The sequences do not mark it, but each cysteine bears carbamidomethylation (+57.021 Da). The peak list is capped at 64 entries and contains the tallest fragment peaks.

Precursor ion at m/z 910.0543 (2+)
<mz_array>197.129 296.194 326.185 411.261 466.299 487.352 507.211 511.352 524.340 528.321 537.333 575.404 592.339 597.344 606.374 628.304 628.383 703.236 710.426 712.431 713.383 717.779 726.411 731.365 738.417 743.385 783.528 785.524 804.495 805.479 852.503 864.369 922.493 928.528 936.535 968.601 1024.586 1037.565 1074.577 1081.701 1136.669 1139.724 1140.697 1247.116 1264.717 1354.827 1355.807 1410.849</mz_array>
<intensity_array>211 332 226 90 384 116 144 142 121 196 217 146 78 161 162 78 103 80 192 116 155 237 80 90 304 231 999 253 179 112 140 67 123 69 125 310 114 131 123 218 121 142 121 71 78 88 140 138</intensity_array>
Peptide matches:
#1 (+26)-VAVLGASGGIGQPLSLLLK, probability 40%
What each peak is:
b2	197.129
b3	296.194
b5	466.299
internal PLSLL	524.340
b6	537.333
b9	738.417
y7	783.528
y9	968.601
y10	1081.701
y15	1410.849

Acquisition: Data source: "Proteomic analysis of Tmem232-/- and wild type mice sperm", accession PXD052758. Sample from Mus musculus. Recorded for this sample: material: sperm from caudal epididymis; time: 8 weeks old; multiplexed genotypes: Tmem232 knockout and wild type. The peptides come from proteins digested with trypsin. The measurements were made on timsTOF Pro. Fragment m/z values are singly charged equivalents where a charge could be assigned, and as recorded otherwise.